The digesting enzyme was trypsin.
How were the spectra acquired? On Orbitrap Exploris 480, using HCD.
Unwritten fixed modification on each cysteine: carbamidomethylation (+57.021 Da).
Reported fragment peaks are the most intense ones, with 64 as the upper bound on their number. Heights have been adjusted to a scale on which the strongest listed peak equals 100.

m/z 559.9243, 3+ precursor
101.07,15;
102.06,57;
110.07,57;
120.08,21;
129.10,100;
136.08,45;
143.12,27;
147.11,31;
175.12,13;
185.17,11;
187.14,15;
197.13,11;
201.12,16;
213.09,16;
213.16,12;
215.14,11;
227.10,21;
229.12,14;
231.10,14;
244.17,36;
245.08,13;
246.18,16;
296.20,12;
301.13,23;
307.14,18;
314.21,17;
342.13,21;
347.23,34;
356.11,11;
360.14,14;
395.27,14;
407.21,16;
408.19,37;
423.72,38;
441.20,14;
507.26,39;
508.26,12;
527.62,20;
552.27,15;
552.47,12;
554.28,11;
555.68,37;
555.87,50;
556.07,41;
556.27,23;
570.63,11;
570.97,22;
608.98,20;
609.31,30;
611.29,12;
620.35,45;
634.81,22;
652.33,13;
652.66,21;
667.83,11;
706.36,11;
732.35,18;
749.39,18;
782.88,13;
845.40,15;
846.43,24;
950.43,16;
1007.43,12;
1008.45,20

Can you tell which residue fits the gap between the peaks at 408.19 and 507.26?
The spacing comes out at 99.07. That corresponds to valine (V), residue mass 99.07.

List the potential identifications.
1. ETEVEEDPELVTCK - 99%

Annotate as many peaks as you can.
a1 102.06, y1-18 129.10, y1 147.11, b2-18 213.09, b2 231.10, int. LVT-18 296.20, y2 307.14, int. LVT 314.21, b3-18 342.13, b3 360.14, y3 408.19, y7(2+) 423.72, b4-18 441.20, y4 507.26, y5 620.35, y6 749.39, y7 846.43